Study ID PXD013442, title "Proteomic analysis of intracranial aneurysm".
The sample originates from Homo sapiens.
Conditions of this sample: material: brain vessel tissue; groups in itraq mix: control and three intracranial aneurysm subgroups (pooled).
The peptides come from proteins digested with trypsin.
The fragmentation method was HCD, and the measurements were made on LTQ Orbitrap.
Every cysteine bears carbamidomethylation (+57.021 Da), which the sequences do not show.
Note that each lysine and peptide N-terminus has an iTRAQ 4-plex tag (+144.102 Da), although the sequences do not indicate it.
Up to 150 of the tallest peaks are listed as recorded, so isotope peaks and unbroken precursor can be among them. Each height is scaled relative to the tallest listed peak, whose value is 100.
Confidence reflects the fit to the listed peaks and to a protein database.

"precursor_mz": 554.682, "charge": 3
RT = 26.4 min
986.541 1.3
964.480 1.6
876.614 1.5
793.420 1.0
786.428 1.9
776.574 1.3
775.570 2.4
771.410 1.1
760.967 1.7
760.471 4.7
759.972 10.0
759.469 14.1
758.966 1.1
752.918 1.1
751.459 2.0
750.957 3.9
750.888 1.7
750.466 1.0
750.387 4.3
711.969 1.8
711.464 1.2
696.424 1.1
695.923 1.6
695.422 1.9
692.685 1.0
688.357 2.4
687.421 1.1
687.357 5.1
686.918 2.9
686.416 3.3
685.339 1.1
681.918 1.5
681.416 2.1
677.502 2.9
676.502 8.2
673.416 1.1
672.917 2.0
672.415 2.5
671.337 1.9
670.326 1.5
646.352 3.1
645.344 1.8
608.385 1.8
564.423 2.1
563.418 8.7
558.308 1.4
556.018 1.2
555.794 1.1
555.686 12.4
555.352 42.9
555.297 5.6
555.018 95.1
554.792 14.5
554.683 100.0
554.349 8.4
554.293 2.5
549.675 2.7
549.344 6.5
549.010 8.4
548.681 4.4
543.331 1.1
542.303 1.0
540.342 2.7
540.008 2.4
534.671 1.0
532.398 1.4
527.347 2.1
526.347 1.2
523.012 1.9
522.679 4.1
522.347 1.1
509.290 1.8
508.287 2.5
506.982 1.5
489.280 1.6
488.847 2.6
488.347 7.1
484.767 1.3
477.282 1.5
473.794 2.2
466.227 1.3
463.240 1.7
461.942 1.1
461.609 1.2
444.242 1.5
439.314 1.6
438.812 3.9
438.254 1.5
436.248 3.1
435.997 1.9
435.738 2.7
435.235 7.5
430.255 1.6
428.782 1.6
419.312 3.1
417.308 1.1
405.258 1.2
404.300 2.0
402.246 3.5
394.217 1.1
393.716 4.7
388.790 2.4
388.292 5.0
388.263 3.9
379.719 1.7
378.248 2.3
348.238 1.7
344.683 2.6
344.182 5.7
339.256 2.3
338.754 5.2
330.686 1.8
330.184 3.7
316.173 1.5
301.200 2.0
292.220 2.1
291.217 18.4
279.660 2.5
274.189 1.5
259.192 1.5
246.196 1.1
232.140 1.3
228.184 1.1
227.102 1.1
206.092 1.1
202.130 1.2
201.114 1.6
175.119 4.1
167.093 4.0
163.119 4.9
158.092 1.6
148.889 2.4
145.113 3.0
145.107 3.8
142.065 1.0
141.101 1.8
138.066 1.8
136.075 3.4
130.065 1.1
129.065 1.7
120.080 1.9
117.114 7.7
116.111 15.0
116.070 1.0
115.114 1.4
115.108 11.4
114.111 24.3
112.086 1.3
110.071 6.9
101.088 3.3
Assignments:
imm. R-NH3: 112.09
tag reporter: 114.11
tag reporter: 115.11
tag reporter: 115.11
tag reporter: 116.11
tag reporter: 117.11
y1-NH3+: 274.19
b3++: 279.66
y1+: 291.22
y1+ 13C: 292.22
y3++: 338.75
y3++ 13C: 339.26
b4++: 344.18
b4++ 13C: 344.68
y4++: 388.29
y4++ 13C: 388.79
b5++: 393.72
b5++ 13C: 394.22
b2+: 430.26
b6-H2O++: 435.24
b6-H2O++ 13C: 435.74
y5++: 438.81
y5++ 13C: 439.31
b6++: 444.24
b7-H2O++: 484.77
y6++: 488.35
y6++ 13C: 488.85
precursor-H2O+++: 548.68
precursor-NH3+++: 549.01
precursor-NH3+++ 13C: 549.34
precursor-NH3+++ 13C2: 549.68
precursor+++: 554.68
precursor+++ 13C: 555.02
precursor+++ 13C2: 555.35
precursor+++ 13C3: 555.69
b3+: 558.31
y2+: 563.42
y2+ 13C: 564.42
y8-NH3++: 608.39
b4-NH3+: 670.33
y9-H2O++: 672.42
y9-H2O++ 13C: 672.92
y9-H2O++ 13C2: 673.42
y3+: 676.50
y3+ 13C: 677.50
y9++: 681.42
y9++ 13C: 681.92
b9++: 686.42
b9++ 13C: 686.92
b4+: 687.36
b9++ 13C2: 687.42
b4+ 13C: 688.36
y4+: 775.57
y4+ 13C: 776.57
b5+: 786.43
y5+: 876.61
b7+: 986.54
Hits:
1) REQEVTVLKK 99%
Modifications: only the fixed ones; Theoretical neutral mass: 1661.0201 Da; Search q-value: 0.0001; Source protein: Myosin-11 (MYH11, P35749)